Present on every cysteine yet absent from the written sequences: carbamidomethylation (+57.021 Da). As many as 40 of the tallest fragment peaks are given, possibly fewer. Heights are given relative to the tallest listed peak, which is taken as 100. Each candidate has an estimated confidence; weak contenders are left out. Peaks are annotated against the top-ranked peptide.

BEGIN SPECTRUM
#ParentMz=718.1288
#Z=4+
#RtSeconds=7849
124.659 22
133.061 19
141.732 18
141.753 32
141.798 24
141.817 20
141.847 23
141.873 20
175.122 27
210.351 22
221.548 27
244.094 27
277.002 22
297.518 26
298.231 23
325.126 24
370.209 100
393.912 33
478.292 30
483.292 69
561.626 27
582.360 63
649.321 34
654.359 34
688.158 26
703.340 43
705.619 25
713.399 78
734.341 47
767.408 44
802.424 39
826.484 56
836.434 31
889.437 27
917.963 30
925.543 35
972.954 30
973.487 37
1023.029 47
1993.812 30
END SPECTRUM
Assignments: 370.209 -> y4+, 483.292 -> y5+ +L, 582.360 -> y6+ +V, 713.399 -> y7+ +M, 826.484 -> y8+ +L, 925.543 -> y9+ +V, 767.408 -> b6+
Candidates:
1. CLLDR[Label:13C(6)15N(4)]VPEEEK[Label:13C(6)15N(2)]DTNVQVLMVLGAGR[Label:13C(6)15N(4)]: probable
Chemical formula: C102[13C]18H205N25[15N]10O40S2; Monoisotopic mass: 2868.4832 Da; Precursor error: +1.0 ppm; Bonds covered: 7 of 24; Protein: Protein arginine N-methyltransferase 5 (PRMT5, O14744); Position in protein: 344-368; Organism: Homo sapiens; Precursor neutral mass: 2868.486 Da; Residues whose order the peaks leave open: C1-V6, P7-Q16, G22-R25

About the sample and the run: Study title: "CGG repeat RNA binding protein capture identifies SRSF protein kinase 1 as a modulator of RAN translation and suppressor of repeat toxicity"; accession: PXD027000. In terms of species, the sample is from Homo sapiens. Recorded for this sample: strain: HEK293T; material: cells; extract: FLAG pull-down of PP7-tagged RNA. Digestion of the proteins employed trypsin. Tandem mass spectra were obtained on Orbitrap Fusion by means of HCD fragmentation.